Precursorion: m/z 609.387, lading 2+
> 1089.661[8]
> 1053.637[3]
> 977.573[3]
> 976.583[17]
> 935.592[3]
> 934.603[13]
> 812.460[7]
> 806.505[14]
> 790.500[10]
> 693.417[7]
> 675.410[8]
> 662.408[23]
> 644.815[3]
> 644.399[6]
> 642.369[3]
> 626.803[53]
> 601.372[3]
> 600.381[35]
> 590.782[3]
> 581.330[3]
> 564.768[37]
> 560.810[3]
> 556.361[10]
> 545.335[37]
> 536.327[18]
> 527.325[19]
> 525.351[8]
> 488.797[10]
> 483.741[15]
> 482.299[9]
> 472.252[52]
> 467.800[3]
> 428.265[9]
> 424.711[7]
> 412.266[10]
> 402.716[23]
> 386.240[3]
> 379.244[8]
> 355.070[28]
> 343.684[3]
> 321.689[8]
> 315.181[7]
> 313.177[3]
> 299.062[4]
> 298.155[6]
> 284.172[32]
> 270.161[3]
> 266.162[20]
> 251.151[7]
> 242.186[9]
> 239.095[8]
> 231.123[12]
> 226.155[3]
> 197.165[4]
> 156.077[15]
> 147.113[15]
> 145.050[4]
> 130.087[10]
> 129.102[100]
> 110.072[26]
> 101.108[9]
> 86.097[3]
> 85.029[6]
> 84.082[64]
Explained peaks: y_1-H2O = 129.102; Imm-K-NH3 = 84.082; y_8²⁺ = 545.335; prec-H2O²⁺ = 600.381; y_2 = 284.172; Imm-H = 110.072; y_5 = 662.408; y_2-H2O = 266.162; b_8-H2O²⁺ = 527.325; b_8²⁺ = 536.327; y_7 = 976.583; y_1 = 147.113; b_6 = 806.505; b_7 = 934.603; y_7²⁺ = 488.797; y_6 = 790.500; y_3 = 412.266; y_1-NH3 = 130.087; b_4 = 556.361; b_2 = 242.186; a_1 = 101.108; b_3 = 428.265; y_8 = 1089.661; KHI internal = 379.244; b_5-H2O = 675.410; y_4 = 525.351; b_5 = 693.417; b_8-H2O = 1053.637; Imm-L/I = 86.097; b_7²⁺ = 467.800
Sequence: KLWKHIKHK (99%)
Modified residues: none
Intensity explained: 61%
Protein's organism: Homo sapiens
Precursor neutral mass: 1216.759 Da
Residues whose order the peaks leave open: none

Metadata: Sample species: Homo sapiens. Sample details: material: glioblastoma cell line cells. Fragmentation by HCD.